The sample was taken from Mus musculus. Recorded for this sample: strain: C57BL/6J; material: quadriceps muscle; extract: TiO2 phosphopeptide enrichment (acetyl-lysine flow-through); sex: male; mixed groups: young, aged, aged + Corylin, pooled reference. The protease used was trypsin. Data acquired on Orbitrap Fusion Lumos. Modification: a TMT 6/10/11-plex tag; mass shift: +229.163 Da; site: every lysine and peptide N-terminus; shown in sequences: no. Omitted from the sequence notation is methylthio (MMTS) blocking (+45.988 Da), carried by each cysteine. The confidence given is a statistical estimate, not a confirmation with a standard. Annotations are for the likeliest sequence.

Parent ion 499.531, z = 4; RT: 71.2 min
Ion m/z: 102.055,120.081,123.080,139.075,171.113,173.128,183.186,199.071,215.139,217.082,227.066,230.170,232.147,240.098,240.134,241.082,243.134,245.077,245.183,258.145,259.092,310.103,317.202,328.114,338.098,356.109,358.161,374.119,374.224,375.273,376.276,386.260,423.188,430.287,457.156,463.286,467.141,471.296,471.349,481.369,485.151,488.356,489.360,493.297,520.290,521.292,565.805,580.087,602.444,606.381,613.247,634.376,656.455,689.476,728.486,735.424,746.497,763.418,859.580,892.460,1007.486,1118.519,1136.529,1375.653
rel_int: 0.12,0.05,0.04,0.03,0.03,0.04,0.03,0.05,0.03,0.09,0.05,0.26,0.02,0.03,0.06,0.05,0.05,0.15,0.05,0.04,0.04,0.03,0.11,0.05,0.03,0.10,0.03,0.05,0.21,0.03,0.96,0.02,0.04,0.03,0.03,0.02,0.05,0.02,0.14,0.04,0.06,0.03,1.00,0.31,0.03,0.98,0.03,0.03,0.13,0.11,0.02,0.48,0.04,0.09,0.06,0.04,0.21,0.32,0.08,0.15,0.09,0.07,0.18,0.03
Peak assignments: 102.055 (E immonium) | 120.081 (F immonium) | 171.113 (internal LG) | 215.139 (internal IE-CO) | 217.082 (internal ED-CO) | 227.066 (internal ED-H2O) | 230.170 (whole tag) | 240.134 (internal LGS-H2O) | 241.082 (internal EE-H2O) | 243.134 (internal IE) | 245.077 (internal ED) | 245.183 (y2++) | 258.145 (internal LGS) | 259.092 (internal EE) | 317.202 (b1) | 356.109 (internal EED-H2O) | 358.161 (internal DEL) | 374.119 (internal EED) | 374.224 (b2) | 376.276 (y1) | 471.349 (y2-H2O) | 489.360 (y2) | 493.297 (a3) | 521.292 (b3) | 602.444 (y3) | 606.381 (a4) | 634.376 (b4) | 689.476 (y4) | 728.486 (y5-H2O) | 735.424 (a5) | 746.497 (y5) | 763.418 (b5) | 859.580 (y6) | 892.460 (b6) | 1007.486 (b7) | 1118.519 (b8-H2O) | 1136.529 (b8) | 1375.653 (b11-H2O)
Matches:
1) SGFIEEDELGSILK [secure, 99%]
Modified residues: only the fixed ones
Share of listed intensity explained: 89%
Bonds covered: 13 of 13
Source protein: Parvalbumin alpha (Pvalb, P32848)
Taxon: Mus musculus
Observed mass: 1994.095 Da
Residues the ladder does not order: none